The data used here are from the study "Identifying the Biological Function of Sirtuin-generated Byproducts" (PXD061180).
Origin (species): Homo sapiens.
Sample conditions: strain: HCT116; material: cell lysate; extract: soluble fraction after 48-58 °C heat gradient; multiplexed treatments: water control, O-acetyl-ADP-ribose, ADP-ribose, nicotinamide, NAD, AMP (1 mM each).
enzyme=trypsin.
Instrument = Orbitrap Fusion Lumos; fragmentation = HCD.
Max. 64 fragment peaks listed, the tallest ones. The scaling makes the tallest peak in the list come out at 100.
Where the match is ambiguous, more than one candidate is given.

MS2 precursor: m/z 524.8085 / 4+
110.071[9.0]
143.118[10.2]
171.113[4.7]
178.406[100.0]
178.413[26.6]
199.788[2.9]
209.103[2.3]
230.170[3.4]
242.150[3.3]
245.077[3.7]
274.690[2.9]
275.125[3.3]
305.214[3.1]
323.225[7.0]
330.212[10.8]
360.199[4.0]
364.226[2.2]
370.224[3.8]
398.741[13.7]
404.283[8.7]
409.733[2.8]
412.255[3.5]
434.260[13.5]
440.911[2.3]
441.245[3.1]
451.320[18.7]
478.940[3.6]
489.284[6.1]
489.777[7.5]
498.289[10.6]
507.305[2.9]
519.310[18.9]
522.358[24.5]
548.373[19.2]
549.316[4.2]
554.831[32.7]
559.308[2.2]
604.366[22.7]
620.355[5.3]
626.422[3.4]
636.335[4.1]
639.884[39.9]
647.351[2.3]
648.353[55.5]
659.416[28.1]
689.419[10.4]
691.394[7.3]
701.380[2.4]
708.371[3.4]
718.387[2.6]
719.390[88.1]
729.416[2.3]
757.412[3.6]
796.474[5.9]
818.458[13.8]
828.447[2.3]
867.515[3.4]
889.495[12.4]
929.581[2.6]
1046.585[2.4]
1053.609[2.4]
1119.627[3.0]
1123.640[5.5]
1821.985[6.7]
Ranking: {"[TMTpro]-VDEAVAVLQAHHAK[TMTpro]": "near certain, 99%"}
Modifications: a TMTpro tag on the N-terminus and a TMTpro tag on K14
Precursor mass error: +0.7 ppm
Intensity explained: 67%
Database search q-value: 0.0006
Source protein: Polyadenylate-binding protein 4 (PABPC4, Q13310)
Position in protein: 616-629
Precursor neutral mass: 2095.205 Da
Fragment ions:
- immonium H, 110.07
- int. AV-CO, 143.12
- int. AV, 171.11
- int. AH, 209.10
- int. LQ, 242.15
- int. DE, 245.08
- int. HH, 275.13
- tag ion, 305.21
- y3 2+, 330.21
- y7 3+, 370.22
- y4 2+, 398.74
- b1, 404.28
- int. AVLQ, 412.26
- y5 2+, 434.26
- y1, 451.32
- y6-NH3 2+, 489.78
- y6 2+, 498.29
- b2, 519.31
- y2, 522.36
- y7 2+, 554.83
- y8 2+, 604.37
- a3, 620.36
- y9 2+, 639.88
- b3, 648.35
- y3, 659.42
- y10 2+, 689.42
- a4, 691.39
- b4-H2O, 701.38
- b4, 719.39
- y4, 796.47
- b5, 818.46
- y5, 867.52
- b6, 889.50